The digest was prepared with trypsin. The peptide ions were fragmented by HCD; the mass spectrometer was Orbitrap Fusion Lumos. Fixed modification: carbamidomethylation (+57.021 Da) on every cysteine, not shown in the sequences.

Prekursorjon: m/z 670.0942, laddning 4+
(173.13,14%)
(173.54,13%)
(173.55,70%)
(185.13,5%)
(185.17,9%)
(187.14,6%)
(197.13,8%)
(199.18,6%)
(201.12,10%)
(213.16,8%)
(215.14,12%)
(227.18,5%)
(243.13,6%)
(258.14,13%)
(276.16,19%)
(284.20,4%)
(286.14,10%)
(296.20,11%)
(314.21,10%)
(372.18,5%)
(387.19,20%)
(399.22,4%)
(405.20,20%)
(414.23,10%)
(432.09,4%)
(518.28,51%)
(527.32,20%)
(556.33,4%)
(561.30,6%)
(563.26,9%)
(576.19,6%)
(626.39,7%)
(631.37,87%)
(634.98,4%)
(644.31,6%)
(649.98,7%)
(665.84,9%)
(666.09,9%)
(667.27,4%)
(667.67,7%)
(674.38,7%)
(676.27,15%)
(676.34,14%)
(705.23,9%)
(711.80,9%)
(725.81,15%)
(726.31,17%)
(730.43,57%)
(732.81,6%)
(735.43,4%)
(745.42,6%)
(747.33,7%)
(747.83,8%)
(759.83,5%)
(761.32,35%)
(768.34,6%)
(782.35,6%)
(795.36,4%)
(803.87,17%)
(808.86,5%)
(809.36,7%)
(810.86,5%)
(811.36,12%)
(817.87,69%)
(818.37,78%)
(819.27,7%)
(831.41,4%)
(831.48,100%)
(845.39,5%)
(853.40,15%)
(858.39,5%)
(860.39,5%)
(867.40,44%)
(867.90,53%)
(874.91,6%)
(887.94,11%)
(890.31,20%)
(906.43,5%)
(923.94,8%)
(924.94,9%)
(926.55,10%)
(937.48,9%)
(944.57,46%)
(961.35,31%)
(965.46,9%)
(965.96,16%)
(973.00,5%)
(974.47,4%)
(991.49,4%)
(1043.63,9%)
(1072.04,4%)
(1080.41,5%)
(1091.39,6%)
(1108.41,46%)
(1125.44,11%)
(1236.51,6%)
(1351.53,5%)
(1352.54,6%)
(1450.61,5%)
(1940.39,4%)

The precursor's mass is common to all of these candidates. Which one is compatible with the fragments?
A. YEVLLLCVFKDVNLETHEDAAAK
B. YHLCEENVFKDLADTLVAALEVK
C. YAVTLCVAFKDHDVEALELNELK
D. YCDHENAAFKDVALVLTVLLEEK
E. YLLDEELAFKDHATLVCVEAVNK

Answer: D, YCDHENAAFKDVALVLTVLLEEK.

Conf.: 99%
Identified fragments: 276.16 [y2] | 405.20 [y3] | 518.28 [y4] | 631.37 [y5] | 730.43 [y6] | 831.48 [y7] | 944.57 [y8] | 1043.63 [y9] | 576.19 [b4] | 705.23 [b5] | 819.27 [b6] | 890.31 [b7] | 961.35 [b8] | 1108.41 [b9] | 1236.51 [b10] | 1351.53 [b11] | 676.27 [b11²⁺] | 1450.61 [b12] | 725.81 [b12²⁺] | 761.32 [b13²⁺] | 817.87 [b14²⁺] | 867.40 [b15²⁺] | 923.94 [b16²⁺] | 974.47 [b17²⁺] | 649.98 [b17³⁺] | 258.14 [y2-H2O] | 387.19 [y3-H2O] | 926.55 [y8-H2O] | 1091.39 [b9-NH3] | 667.27 [b11-H2O²⁺] | 808.86 [b14-H2O²⁺] | 809.36 [b14-NH3²⁺] | 858.39 [b15-H2O²⁺] | 965.46 [b17-H2O²⁺] | 1072.04 [b19-NH3²⁺] | 1080.41 [a9] | 665.84 [p-NH3⁴⁺] | 173.13 [int. TV-CO] | 185.13 [int. AL] | 185.17 [int. LV-CO] | 187.14 [int. LT-CO] | 197.13 [int. LT-H2O] | 199.18 [int. LL-CO] | 201.12 [int. TV] | 213.16 [int. LV] | 215.14 [int. LT] | 227.18 [int. LL] | 243.13 [int. LE] | 284.20 [int. VAL] | 286.14 [int. DVA] | 296.20 [int. VLT-H2O] | 314.21 [int. VLT] | 372.18 [int. LEE] | 399.22 [int. DVAL] | 414.23 [int. KDVA] | 666.09 [p-NH3⁴⁺ iso1] | 726.31 [b12²⁺ iso1] | 818.37 [b14²⁺ iso1] | 867.90 [b15²⁺ iso1] | 965.96 [b17-H2O²⁺ iso1] | 1352.54 [b11 iso1]